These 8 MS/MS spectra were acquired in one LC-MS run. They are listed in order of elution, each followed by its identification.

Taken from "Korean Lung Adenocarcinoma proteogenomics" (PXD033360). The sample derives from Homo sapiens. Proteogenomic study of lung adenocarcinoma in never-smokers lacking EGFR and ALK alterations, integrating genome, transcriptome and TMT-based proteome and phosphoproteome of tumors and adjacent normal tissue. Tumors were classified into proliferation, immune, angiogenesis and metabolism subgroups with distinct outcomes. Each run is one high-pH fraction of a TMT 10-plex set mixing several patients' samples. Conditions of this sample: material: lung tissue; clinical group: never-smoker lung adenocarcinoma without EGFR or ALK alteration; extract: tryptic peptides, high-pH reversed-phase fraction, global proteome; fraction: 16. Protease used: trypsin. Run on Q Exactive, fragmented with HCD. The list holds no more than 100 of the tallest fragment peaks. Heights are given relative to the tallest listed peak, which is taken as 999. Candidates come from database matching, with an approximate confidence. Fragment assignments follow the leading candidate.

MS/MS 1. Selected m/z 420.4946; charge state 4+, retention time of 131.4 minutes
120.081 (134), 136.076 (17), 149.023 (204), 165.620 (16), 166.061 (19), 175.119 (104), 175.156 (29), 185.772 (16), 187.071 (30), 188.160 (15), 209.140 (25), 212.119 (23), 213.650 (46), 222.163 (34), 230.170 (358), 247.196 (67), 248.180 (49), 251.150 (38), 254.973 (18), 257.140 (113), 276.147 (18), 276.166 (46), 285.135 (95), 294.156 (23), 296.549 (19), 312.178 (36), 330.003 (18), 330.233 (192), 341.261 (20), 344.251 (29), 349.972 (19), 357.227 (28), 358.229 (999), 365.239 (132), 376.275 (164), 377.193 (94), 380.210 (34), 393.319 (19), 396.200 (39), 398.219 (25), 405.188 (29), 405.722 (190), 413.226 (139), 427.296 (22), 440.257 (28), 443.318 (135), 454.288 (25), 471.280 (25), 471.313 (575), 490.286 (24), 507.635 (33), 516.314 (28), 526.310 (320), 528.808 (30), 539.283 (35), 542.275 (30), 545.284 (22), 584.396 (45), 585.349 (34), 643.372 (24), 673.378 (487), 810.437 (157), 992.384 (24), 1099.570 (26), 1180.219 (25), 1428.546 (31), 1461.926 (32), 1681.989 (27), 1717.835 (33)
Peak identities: 175.119: y1 +R, 276.166: y2 +T, 413.226: y3 +H, 526.310: y4 +L, 673.378: y5 +F, 810.437: y6 +H, 405.722: y6(2+), 358.229: b1 +[TMT6plex]-Q, 471.313: b2 +I, 584.396: b3 +L, 396.200: y3-NH3, 539.283: y9-H2O(2+), 454.288: b2-NH3, 330.233: a1, 443.318: a2, 187.071: internal EG, 251.150: internal LH, 257.140: internal HF-CO, 285.135: internal HF, 294.156: internal GVH, 398.219: internal HFL, 120.081: immonium F, 230.170: tag ion
Likeliest peptide: [TMT6plex]-QILEGVHFLHTR
Confidence: 0.99
PTMs: a TMT 6/10/11-plex tag on the N-terminus; Precursor mass error: -1.5 ppm; Intensity explained: 71%; Bonds covered: 9 of 11; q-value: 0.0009; From protein: Serine/threonine-protein kinase 17A (STK17A, Q9UEE5); Protein positions: 169-180; Observed mass: 1677.949 Da; Stretches of unproven order: E4-V6

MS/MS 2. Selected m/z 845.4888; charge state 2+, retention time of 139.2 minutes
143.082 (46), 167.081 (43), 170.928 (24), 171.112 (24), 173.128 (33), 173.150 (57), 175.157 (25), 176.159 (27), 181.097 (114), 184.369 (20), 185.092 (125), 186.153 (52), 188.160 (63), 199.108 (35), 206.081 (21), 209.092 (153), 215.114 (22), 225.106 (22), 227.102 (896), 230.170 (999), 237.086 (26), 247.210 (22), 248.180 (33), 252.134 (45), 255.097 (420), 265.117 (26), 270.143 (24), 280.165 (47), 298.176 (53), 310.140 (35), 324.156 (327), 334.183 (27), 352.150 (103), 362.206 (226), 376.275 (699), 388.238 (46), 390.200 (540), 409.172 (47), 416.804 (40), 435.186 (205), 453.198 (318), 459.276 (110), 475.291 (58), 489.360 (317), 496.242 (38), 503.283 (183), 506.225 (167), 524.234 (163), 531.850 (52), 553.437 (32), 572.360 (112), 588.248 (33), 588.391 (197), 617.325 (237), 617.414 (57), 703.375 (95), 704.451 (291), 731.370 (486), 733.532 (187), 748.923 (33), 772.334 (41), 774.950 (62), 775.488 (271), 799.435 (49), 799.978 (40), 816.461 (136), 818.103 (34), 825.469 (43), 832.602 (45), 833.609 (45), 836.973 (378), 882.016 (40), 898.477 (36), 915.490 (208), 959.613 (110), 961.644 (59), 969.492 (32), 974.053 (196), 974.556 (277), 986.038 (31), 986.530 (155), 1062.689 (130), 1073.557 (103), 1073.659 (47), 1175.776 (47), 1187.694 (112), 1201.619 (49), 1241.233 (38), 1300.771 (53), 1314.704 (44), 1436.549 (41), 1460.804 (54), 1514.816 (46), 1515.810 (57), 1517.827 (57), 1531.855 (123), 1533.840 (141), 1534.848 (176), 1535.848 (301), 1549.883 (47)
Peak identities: 376.275: y1 +K[TMT6plex], 489.360: y2 +L, 617.414: y3 +Q, 704.451: y4 +S, 775.488: y5 +A, 959.613: y7 +LA, 1073.659: y8 +N, 1187.694: y9 +N, 1300.771: y10 +L, 390.200: b1 +[TMT6plex]-C[Carbamidomethyl], 503.283: b2 +L, 617.325: b3 +N, 731.370: b4 +N, 915.490: b6 +LA, 986.530: b7 +A, 1073.557: b8 +S, 1201.619: b9 +Q, 1314.704: b10 +L, 362.206: a1, 475.291: a2, 703.375: a4, 836.973: precursor-NH3(2+), 230.170: tag ion
Likeliest peptide: [TMT6plex]-C[Carbamidomethyl]LNNLAASQLK[TMT6plex]
Confidence: 0.99
PTMs: a TMT 6/10/11-plex tag on the N-terminus, carbamidomethylation on C1 and a TMT 6/10/11-plex tag on K11; Precursor mass error: -1.1 ppm; Intensity explained: 44%; Bonds covered: 9 of 10; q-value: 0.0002; From protein: Peptidyl-prolyl cis-trans isomerase FKBP8 (FKBP8, Q14318); Protein positions: 274-284; Observed mass: 1688.963 Da; Stretches of unproven order: L5-A6

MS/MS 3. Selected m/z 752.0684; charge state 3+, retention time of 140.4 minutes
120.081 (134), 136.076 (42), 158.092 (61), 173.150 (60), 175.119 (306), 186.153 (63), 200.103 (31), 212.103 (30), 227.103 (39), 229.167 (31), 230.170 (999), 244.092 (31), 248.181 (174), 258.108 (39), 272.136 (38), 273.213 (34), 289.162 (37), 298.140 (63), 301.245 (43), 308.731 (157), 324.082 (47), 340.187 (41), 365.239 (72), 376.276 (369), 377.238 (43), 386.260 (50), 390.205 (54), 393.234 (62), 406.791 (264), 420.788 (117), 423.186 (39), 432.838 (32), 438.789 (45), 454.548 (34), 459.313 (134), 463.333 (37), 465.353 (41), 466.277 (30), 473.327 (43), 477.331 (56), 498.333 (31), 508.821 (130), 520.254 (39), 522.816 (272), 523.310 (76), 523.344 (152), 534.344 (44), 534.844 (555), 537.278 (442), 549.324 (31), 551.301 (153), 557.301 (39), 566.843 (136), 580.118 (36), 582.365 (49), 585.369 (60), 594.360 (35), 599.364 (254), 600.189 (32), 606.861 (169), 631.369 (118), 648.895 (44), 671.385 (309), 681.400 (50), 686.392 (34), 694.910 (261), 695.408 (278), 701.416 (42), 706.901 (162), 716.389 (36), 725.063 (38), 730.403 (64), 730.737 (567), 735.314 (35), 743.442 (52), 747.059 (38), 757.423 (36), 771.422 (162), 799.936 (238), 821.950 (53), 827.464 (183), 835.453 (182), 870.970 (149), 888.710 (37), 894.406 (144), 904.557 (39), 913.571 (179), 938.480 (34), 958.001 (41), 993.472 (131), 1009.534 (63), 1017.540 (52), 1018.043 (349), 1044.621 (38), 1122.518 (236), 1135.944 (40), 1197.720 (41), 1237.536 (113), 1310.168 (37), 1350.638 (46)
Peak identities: 175.119: y1 +R, 289.162: y2 +N, 390.205: y3 +T, 537.278: y4 +F, 894.406: y7 +NQD, 993.472: y8 +V, 1122.518: y9 +E, 1237.536: y10 +D, 1350.638: y11 +I, 904.557: b4, 566.843: b6(2+) +ID, 631.369: b7(2+) +E, 158.092: y1-NH3, 272.136: y2-NH3, 520.254: y4-NH3, 1197.720: b7-CH4SO, 730.737: precursor-CH4SO(3+), 120.081: immonium F, 230.170: tag ion
Likeliest peptide: [TMT6plex]-M[Oxidation]K[TMT6plex]GLIDEVNQDFTNR
Confidence: 0.99
PTMs: a TMT 6/10/11-plex tag on the N-terminus, oxidation on M1 and a TMT 6/10/11-plex tag on K2; Precursor mass error: +0.2 ppm; Intensity explained: 32%; Bonds covered: 9 of 14; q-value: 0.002; From protein: Fibrinogen alpha chain (FGA, P02671); Protein positions: 70-84; Observed mass: 2253.183 Da; Stretches of unproven order: M1-L4, N9-D11

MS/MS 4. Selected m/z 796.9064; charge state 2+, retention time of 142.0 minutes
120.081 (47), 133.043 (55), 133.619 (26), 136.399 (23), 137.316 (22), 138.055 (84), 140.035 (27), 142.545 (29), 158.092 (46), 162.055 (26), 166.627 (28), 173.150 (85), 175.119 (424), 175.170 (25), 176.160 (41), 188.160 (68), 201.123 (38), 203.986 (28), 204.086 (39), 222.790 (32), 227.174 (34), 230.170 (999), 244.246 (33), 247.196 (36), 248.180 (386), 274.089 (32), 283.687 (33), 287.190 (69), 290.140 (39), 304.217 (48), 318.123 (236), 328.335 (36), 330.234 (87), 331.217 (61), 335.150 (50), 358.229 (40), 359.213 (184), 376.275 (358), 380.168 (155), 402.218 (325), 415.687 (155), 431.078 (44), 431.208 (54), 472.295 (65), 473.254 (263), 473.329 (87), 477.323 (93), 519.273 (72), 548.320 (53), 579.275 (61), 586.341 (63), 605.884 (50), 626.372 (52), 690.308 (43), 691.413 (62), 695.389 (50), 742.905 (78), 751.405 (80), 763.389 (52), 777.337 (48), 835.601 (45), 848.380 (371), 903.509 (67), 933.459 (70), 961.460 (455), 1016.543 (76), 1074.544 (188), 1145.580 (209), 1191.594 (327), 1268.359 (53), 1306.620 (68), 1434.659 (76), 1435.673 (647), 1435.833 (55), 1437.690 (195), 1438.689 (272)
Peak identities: 175.119: y1 +R, 335.150: y2 +C[Carbamidomethyl], 519.273: y4 +AL, 903.509: y8, 1191.594: y10 +C[Carbamidomethyl]Q, 1306.620: y11 +D, 287.190: b1 +[TMT6plex]-G, 402.218: b2 +D, 690.308: b4 +C[Carbamidomethyl]Q, 777.337: b5 +S, 848.380: b6 +A, 961.460: b7 +L, 1074.544: b8 +L, 1145.580: b9 +A, 158.092: y1-NH3, 318.123: y2-NH3, 431.208: y3-NH3, 933.459: a7, 133.043: immonium C(cam), 230.170: tag ion
Likeliest peptide: [TMT6plex]-GDC[Carbamidomethyl]QSALLALC[Carbamidomethyl]R
Confidence: 0.99
PTMs: a TMT 6/10/11-plex tag on the N-terminus, carbamidomethylation on C3 and carbamidomethylation on C11; Precursor mass error: -1.9 ppm; Intensity explained: 46%; Bonds covered: 10 of 11; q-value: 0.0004; From protein: Annexin A9 (ANXA9, O76027); Protein positions: 330-341; Observed mass: 1591.798 Da; Stretches of unproven order: C3-Q4

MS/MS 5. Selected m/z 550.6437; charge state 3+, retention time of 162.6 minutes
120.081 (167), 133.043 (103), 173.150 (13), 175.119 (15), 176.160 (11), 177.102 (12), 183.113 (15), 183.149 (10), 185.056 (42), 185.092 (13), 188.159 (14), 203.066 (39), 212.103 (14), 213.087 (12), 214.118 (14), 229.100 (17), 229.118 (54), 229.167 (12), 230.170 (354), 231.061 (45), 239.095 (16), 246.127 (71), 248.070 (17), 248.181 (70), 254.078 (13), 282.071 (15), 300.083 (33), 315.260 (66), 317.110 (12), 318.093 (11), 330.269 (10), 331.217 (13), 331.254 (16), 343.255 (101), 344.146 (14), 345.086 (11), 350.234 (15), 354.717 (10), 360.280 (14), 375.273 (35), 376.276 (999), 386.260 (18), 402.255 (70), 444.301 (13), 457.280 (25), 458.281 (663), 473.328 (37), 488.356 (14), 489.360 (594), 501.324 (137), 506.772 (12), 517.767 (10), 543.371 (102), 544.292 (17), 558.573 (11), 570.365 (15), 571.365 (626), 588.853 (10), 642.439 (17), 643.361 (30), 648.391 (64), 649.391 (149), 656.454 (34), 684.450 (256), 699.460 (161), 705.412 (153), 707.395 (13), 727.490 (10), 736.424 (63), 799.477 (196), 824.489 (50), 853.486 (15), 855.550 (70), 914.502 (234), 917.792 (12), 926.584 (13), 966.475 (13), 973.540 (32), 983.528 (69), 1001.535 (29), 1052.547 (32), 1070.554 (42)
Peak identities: 376.276: y1 +K[TMT6plex], 489.360: y2 +I, 649.391: y3 +C[Carbamidomethyl], 736.424: y4 +S, 966.475: y6 +DD, 343.255: b1 +[TMT6plex]-I, 458.281: b2 +D, 571.365: b3 +L, 684.450: b4 +L, 799.477: b5 +D, 914.502: b6 +D, 1001.535: b7 +S, 983.528: b7-H2O, 315.260: a1, 543.371: a3, 656.454: a4, 973.540: a7, 185.056: internal DS-H2O, 203.066: internal DS, 229.118: internal DL, 231.061: internal DD, 248.070: internal SC[Carbamidomethyl], 300.083: internal DDS-H2O, 318.093: internal DDS, 344.146: internal LDD, 133.043: immonium C(cam), 230.170: tag ion
Likeliest peptide: [TMT6plex]-IDLLDDSC[Carbamidomethyl]IK[TMT6plex]
Confidence: 0.99
PTMs: a TMT 6/10/11-plex tag on the N-terminus, carbamidomethylation on C8 and a TMT 6/10/11-plex tag on K10; Precursor mass error: -1.1 ppm; Intensity explained: 74%; Bonds covered: 9 of 9; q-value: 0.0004; From protein: Ras-related protein Rab-23 (RAB23, Q9ULC3); Protein positions: 123-132; Observed mass: 1648.909 Da; Stretches of unproven order: none

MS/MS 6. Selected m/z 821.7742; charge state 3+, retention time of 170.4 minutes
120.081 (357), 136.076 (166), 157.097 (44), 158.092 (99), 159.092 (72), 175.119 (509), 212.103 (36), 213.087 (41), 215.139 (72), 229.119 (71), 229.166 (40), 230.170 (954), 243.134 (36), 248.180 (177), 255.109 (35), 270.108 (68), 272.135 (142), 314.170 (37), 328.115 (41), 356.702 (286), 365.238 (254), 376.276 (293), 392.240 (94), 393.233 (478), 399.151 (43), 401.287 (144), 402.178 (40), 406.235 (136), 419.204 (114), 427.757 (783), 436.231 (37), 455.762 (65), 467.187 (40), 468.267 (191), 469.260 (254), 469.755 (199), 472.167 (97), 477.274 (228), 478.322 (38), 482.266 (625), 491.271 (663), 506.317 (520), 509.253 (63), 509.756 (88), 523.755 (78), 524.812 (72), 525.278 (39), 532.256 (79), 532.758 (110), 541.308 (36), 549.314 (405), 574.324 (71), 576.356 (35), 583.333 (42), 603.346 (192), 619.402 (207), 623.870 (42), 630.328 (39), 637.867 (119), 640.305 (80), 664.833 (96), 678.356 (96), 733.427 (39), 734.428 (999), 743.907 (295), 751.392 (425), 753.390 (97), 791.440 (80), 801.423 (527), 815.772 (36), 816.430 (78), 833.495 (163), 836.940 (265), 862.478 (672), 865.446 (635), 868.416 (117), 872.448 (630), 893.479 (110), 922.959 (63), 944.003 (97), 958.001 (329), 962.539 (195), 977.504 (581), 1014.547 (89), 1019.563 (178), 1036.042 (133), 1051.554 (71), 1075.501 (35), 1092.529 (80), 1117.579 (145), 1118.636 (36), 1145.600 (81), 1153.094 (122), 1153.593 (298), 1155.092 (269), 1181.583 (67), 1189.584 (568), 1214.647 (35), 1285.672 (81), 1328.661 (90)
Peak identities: 175.119: y1 +R, 436.231: y3 +FN, 549.314: y4 +L, 678.356: y5 +E, 791.440: y6 +I, 862.478: y7 +A, 977.504: y8 +D, 1092.529: y9 +D, 1189.584: y10 +P, 751.392: y13(2+) +GVR, 865.446: y15(2+) +VE, 922.959: y16(2+) +D, 1036.042: y18(2+) +LI, 393.233: b1 +[TMT6plex]-Y, 506.317: b2 +L, 619.402: b3 +I, 734.428: b4 +D, 833.495: b5 +V, 962.539: b6 +E, 1019.563: b7 +G, 1118.636: b8 +V, 637.867: b9(2+) +R, 743.907: b11(2+) +PD, 801.423: b12(2+) +D, 836.940: b13(2+) +A, 893.479: b14(2+) +I, 958.001: b15(2+) +E, 1014.547: b16(2+) +L, 158.092: y1-NH3, 272.135: y2-NH3, 419.204: y3-NH3, 1075.501: y9-NH3, 1328.661: y11-NH3, 664.833: y11-NH3(2+), 365.238: a1, 478.322: a2, 815.772: precursor-H2O(3+), 157.097: internal GV, 213.087: internal PD, 215.139: internal IE-CO, 229.119: internal ID, 243.134: internal IE, 314.170: internal AIE, 328.115: internal PDD, 399.151: internal PDDA, 120.081: immonium F, 136.076: immonium Y, 230.170: tag ion
Likeliest peptide: [TMT6plex]-YLIDVEGVRPDDAIELFNR
Confidence: 0.99
PTMs: a TMT 6/10/11-plex tag on the N-terminus; Precursor mass error: -0.0 ppm; Intensity explained: 60%; Bonds covered: 17 of 18; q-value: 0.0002; From protein: RNA/RNP complex-1-interacting phosphatase (DUSP11, O75319); Protein positions: 166-184; Observed mass: 2462.301 Da; Stretches of unproven order: F17-N18

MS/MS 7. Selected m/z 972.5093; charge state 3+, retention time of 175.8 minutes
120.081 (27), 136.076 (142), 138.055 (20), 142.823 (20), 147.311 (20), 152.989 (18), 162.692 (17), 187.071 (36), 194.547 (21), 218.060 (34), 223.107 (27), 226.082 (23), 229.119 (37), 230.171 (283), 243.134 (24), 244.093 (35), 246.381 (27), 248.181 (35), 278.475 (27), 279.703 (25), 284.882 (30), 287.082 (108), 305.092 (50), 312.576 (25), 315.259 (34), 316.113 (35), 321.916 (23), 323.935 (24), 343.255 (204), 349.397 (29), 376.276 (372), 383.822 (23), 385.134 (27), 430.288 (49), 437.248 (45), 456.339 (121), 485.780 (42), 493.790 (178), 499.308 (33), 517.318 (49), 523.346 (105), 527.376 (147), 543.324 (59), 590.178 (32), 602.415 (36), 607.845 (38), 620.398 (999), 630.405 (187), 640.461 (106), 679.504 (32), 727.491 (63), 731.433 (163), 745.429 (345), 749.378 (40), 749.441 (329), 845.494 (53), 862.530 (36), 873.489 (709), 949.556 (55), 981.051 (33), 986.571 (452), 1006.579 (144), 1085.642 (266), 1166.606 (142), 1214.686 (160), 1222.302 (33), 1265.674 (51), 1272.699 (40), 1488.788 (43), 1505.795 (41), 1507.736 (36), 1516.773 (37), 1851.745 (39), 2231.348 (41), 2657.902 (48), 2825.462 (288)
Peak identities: 376.276: y1 +K[TMT6plex], 523.346: y2 +F, 620.398: y3 +P, 749.441: y4 +E, 862.530: y5 +I, 949.556: y6 +S, 1006.579: y7 +G, 1166.606: y8 +C[Carbamidomethyl], 1265.674: y9 +V, 343.255: b1 +[TMT6plex]-I, 430.288: b2 +S, 517.318: b3 +S, 630.405: b4 +L, 745.429: b5 +D, 873.489: b6 +Q, 986.571: b7 +L, 1085.642: b8 +V, 1214.686: b9 +E, 731.433: y4-H2O, 845.494: y5-NH3, 749.378: y11-H2O(2+), 499.308: b3-H2O, 315.259: a1, 187.071: internal EG, 218.060: internal C[Carbamidomethyl]G, 229.119: internal LD, 243.134: internal IE, 244.093: internal DQ, 287.082: internal C[Carbamidomethyl]GS-H2O, 305.092: internal C[Carbamidomethyl]GS, 316.113: internal EGE, 120.081: immonium F, 136.076: immonium Y, 230.171: tag ion
Likeliest peptide: [TMT6plex]-ISSLDQLVEGESYVC[Carbamidomethyl]GSIEPFK[TMT6plex]
Confidence: 0.99
PTMs: a TMT 6/10/11-plex tag on the N-terminus, carbamidomethylation on C15 and a TMT 6/10/11-plex tag on K22; Precursor mass error: +0.7 ppm; Intensity explained: 74%; Bonds covered: 18 of 21; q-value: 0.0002; From protein: Serine/threonine-protein kinase DCLK1 (DCLK1, O15075); Protein positions: 117-138; Observed mass: 2914.506 Da; Stretches of unproven order: G10-Y13

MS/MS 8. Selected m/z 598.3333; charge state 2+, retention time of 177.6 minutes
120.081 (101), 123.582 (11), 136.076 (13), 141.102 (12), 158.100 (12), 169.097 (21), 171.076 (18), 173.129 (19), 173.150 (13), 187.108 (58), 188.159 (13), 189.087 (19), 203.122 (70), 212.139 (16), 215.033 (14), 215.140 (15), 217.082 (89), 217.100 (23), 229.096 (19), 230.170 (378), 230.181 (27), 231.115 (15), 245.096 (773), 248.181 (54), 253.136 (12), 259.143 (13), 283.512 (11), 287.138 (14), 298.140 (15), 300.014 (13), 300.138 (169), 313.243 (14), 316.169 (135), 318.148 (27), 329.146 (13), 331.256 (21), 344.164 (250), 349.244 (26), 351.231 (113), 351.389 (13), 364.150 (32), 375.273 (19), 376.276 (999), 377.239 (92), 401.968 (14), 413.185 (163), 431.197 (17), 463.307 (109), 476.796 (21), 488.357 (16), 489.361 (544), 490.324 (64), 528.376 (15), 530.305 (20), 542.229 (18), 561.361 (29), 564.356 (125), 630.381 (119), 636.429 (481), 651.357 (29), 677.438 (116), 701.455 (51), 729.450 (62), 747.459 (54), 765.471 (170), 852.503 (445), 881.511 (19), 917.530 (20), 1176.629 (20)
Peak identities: 376.276: y1 +K[TMT6plex], 489.361: y2 +L, 636.429: y3 +F, 765.471: y4 +E, 852.503: y5 +S, 245.096: b2 +[Acetyl]-AM, 344.164: b3 +V, 431.197: b4 +S, 747.459: y4-H2O, 413.185: b4-H2O, 542.229: b5-H2O, 217.100: a2, 316.169: a3, 169.097: internal VS-H2O, 187.108: internal VS, 189.087: internal SE-CO, 203.122: internal MV-CO, 217.082: internal SE, 231.115: internal MV, 300.138: internal MVS-H2O, 318.148: internal MVS, 364.150: internal SEF, 120.081: immonium F, 230.170: tag ion
Likeliest peptide: [Acetyl]-AMVSEFLK[TMT6plex]
Confidence: 0.99
PTMs: acetylation on the N-terminus and a TMT 6/10/11-plex tag on K8; Precursor mass error: -0.1 ppm; Intensity explained: 77%; Bonds covered: 6 of 7; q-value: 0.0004; From protein: Annexin A1 (ANXA1, P04083); Protein positions: 2-9; Observed mass: 1194.652 Da; Stretches of unproven order: A1-M2